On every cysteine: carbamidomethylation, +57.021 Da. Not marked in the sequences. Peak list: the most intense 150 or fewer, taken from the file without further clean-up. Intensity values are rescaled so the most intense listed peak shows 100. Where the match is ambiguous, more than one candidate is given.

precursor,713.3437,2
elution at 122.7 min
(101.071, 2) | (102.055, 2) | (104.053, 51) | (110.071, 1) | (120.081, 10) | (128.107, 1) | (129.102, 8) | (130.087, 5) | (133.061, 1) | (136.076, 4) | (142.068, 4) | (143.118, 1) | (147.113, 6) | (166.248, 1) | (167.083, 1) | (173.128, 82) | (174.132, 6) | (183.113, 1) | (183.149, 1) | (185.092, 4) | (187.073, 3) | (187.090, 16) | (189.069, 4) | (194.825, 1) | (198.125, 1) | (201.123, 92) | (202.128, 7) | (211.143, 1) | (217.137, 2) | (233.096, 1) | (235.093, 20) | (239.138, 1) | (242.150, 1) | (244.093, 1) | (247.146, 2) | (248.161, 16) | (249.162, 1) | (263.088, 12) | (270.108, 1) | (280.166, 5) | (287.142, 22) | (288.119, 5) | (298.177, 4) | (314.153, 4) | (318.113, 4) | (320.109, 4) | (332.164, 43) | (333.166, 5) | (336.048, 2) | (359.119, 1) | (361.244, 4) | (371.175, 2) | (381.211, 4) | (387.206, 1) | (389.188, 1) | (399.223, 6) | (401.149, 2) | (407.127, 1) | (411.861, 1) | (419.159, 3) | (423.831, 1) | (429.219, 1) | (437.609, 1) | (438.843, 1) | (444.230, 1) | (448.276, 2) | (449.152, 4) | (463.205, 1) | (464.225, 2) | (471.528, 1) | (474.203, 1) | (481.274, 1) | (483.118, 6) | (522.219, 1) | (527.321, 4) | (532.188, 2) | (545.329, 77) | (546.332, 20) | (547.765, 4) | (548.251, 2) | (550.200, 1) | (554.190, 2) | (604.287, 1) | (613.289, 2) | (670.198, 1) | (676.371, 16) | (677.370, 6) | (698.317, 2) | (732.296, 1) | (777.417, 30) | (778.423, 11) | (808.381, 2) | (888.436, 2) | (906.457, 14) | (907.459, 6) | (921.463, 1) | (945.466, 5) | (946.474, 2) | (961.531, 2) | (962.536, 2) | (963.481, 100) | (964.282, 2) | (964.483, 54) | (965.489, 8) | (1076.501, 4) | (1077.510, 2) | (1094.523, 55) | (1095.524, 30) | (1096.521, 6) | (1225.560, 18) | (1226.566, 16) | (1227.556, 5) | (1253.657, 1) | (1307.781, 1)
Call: SLMMGETMPSITK (99%)
Modifications: none; Explained intensity: 87%; From protein: Methylmalonate-semialdehyde/malonate-semialdehyde dehydrogenase [acylating], mitochondrial (ALDH6A1, Q02252); Residues: 153-165; Precursor neutral mass: 1424.673 Da; Order taken from the database: S1-L2
Assigned peaks: 147.113 is y1, 248.161 is y2, 361.244 is y3, 448.276 is y4, 545.329 is y5, 676.371 is y6, 777.417 is y7, 906.457 is y8, 963.481 is y9, 1094.523 is y10, 547.765 is y10²⁺, 1225.560 is y11, 613.289 is y11²⁺, 201.123 is b2, 332.164 is b3, 463.205 is b4, 129.102 is y1-H2O, 130.087 is y1-NH3, 527.321 is y5-H2O, 945.466 is y9-H2O, 183.113 is b2-H2O, 314.153 is b3-H2O, 173.128 is a2, 167.083 is internal-PS-H2O, 185.092 is internal-PS, 187.073 is internal-GE, 189.069 is internal-MG, 233.096 is internal-TM, 235.093 is internal-MM-CO, 263.088 is internal-MM, 270.108 is internal-GET-H2O, 280.166 is internal-PSI-H2O, 288.119 is internal-GET, 298.177 is internal-PSI, 318.113 is internal-MGE, 320.109 is internal-MMG, 399.223 is internal-PSIT, 419.159 is internal-MGET, 429.219 is internal-MPSI, 449.152 is internal-MMGE, 102.055 is imm(E), 104.053 is imm(M), 174.132 is a2 M+1, 202.128 is b2 M+1, 249.162 is y2 M+1, 333.166 is b3 M+1, 546.332 is y5 M+1, 677.370 is y6 M+1, 778.423 is y7 M+1, 907.459 is y8 M+1, 946.474 is y9-H2O M+1, 964.483 is y9 M+1, 965.489 is y9 M+2, 1095.524 is y10 M+1, 1096.521 is y10 M+2, 1226.566 is y11 M+1

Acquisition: Derived from Homo sapiens. Conditions of this sample: method: Q Exactive, LC-MS/MS. These are HCD spectra.